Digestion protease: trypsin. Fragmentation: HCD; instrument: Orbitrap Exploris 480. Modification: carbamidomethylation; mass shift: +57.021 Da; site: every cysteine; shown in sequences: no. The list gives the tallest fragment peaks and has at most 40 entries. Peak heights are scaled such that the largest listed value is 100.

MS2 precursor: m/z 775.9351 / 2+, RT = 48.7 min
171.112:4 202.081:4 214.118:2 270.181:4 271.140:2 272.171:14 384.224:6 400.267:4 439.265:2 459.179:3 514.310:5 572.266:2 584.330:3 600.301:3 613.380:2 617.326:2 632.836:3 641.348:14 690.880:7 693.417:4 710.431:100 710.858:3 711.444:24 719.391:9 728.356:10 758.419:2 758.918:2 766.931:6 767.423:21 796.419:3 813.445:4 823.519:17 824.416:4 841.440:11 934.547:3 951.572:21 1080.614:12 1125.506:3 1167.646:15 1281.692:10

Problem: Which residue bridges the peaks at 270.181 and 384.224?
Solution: The spacing of 114.043 matches asparagine (N), whose residue mass is 114.043.

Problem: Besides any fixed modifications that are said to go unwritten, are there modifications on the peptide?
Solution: No, nothing to report.

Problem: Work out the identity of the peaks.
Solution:
ion	m/z
b2	171.112
int NS	202.081
int VN	214.118
b3	270.181
int GVN	271.140
y2	272.171
b4	384.224
y3	400.267
int PVNK	439.265
y4	514.310
y10(2+)	584.330
b6	600.301
y5	613.380
y11-NH3(2+)	632.836
y11(2+)	641.348
y12(2+)	690.880
y6	710.431
y13(2+)	719.391
b7	728.356
prec-H2O(2+)	766.931
prec-NH3(2+)	767.423
a8	813.445
y7	823.519
b8-NH3	824.416
b8	841.440
y8-NH3	934.547
y8	951.572
y9	1080.614
y10	1167.646
y11	1281.692

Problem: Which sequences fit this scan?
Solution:
1) LGVNSEQIPVNKPR: 99%

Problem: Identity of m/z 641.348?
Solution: m/z 641.348, ion y11(2+), the last 11 residues (NSEQIPVNKPR), charge 2+.

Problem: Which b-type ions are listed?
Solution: b2, b3, b4, b6, b7 and b8.

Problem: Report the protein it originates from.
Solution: Catalase (BT_1971, Q8A6B4, Bacteroides thetaiotaomicron), residues 345 to 358; it is shared, with other genes numbering 2.